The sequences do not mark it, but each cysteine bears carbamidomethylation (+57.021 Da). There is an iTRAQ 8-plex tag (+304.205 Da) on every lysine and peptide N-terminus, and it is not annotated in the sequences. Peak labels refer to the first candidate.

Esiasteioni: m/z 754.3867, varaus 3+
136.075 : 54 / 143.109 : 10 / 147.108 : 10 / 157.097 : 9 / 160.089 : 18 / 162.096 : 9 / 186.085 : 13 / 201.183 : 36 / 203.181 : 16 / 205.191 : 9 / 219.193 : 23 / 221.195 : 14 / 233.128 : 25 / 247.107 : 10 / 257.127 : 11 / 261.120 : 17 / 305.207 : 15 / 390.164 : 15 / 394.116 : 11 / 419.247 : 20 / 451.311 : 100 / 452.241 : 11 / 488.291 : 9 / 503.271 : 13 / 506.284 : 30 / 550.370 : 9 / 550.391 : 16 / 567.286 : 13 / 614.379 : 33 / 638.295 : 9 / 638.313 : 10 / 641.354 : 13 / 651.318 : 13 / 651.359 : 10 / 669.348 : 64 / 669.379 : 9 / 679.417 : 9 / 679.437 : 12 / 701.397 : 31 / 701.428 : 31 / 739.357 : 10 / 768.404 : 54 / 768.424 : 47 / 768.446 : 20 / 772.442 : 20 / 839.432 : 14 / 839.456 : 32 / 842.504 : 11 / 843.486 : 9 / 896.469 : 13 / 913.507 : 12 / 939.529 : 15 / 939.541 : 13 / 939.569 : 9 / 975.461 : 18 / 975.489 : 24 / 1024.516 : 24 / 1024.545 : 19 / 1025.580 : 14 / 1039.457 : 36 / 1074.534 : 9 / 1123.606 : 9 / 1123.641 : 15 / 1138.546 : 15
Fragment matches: 136.075 is Y immonium | 451.311 is y1 | 452.241 is b1 | 550.391 is y2 | 567.286 is b2 | 638.313 is b3 | 669.379 is y9^2 | 679.437 is y3 | 739.357 is b4 | 839.432 is y13-17^2 | 842.504 is y4 | 896.469 is y14-18^2 | 939.541 is y5 | 1039.457 is b7 | 1123.641 is y7 | 1138.546 is b8
Peptide call: M[Oxidation]DATANDVPSPYEVK
Match probability: 99%
Chemical formula: C84[13C]14H157N23[15N]2O33S
Intensity explained: 28%
Bonds covered: 12 of 14
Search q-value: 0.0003
Protein: Protein disulfide-isomerase A3 (Pdia3, P27773)
Position in protein: 434-448
Taxon: Mus musculus
Precursor neutral mass: 2260.138 Da

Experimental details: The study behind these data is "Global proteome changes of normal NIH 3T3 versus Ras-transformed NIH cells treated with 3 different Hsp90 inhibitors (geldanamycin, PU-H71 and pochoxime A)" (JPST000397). Species of origin: Mus musculus. Recorded for this sample: material: cultured fibroblast cells; time: 24 h treatment; medium: DMEM with 10% fetal bovine serum; mixed in run: normal NIH-3T3 and Ras-transformed NIH-3T3 cells treated with vehicle (DMSO), geldanamycin, PU-H71 or pochoxime A. The digestion used trypsin. Tandem mass spectra were obtained on TripleTOF 5600.